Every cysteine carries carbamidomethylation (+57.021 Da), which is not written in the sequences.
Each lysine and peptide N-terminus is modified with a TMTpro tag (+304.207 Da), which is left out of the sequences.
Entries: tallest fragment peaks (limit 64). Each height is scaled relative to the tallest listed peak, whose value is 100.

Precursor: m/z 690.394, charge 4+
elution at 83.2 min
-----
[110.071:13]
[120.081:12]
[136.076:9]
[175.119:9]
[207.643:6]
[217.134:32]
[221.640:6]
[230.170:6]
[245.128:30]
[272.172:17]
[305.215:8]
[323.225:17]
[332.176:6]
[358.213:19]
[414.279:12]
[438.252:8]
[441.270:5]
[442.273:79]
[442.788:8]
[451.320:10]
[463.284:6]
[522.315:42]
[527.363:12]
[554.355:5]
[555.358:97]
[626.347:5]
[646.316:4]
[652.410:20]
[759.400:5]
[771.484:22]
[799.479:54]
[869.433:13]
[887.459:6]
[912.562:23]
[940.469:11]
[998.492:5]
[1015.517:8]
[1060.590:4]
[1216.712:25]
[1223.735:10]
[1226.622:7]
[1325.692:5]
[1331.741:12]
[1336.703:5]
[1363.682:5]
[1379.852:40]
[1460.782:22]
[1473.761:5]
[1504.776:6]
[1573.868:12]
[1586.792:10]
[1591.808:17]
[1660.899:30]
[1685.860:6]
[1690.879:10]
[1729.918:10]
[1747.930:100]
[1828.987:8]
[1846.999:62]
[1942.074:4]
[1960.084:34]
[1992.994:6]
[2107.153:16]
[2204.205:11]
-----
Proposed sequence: HIPFLVSSIEDFKDHIPR
Probability correct: 99%
Next best: none
PTMs: only the fixed ones; Elemental formula: C116[13C]14H202N28[15N]4O33; Explained intensity: 75%; Bonds covered: 14 of 17; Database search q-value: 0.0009; Taxon: Rattus norvegicus; Peptide ends: one end was not made by the enzyme; Order not shown by the fragments: F12-D14, H15-I16
Assigned peaks: 110.071 = H immonium | 120.081 = F immonium | 175.119 = y1 | 217.134 = int(PF-CO) | 221.640 = b1(2+) | 245.128 = int(PF) | 272.172 = y2 | 305.215 = intact tag | 358.213 = int(IPF) | 414.279 = a1 | 442.273 = b1 | 522.315 = y4 | 527.363 = a2 | 555.358 = b2 | 652.410 = b3 | 771.484 = a4 | 799.479 = b4 | 912.562 = b5 | 1216.712 = y7 | 1331.741 = y8 | 1460.782 = y9 | 1573.868 = y10 | 1660.899 = y11 | 1729.918 = y12-H2O | 1747.930 = y12 | 1828.987 = y13-H2O | 1846.999 = y13 | 1942.074 = y14-H2O | 1960.084 = y14 | 2107.153 = y15 | 2204.205 = y16

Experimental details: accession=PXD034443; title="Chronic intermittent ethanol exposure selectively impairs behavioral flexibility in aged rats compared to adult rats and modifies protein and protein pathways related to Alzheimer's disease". The sample was obtained from Rattus norvegicus. Experimental condition: material: hippocampus; time: young adult (8 weeks old at start); tmt mix: ethanol gavage and water gavage rats; fraction: 16. The digestion used trypsin. For these measurements the instrument was Q Exactive HF.